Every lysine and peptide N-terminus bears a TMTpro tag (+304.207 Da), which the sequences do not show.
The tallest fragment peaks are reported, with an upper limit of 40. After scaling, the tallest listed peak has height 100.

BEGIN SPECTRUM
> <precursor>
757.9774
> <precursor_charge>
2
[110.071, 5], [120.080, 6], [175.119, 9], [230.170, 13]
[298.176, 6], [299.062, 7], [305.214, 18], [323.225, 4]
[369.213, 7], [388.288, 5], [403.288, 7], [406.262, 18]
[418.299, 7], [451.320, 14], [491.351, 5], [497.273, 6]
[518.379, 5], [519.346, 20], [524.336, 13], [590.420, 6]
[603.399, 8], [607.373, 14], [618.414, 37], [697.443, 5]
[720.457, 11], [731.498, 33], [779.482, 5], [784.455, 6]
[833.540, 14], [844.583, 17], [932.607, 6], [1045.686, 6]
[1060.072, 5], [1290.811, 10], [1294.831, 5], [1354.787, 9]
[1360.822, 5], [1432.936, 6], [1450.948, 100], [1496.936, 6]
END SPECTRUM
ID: TLVLLM(+31.99)GK, probability 90%
Modifications: dioxidation on M6; Precursor mass error: +0.2 ppm; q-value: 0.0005; From protein: Profilin-1 (Pfn1, P62962); Residues: 109-116
Identified fragments: 305.21 -> tag ion, 406.26 -> b1, 451.32 -> y1, 491.35 -> a2, 519.35 -> b2, 590.42 -> a3, 618.41 -> b3, 731.50 -> b4, 784.46 -> y4, 844.58 -> b5

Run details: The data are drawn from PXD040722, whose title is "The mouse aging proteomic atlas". The sample was obtained from Mus musculus. The proteins had been digested by trypsin. The experiment used Orbitrap Fusion Lumos as its mass spectrometer.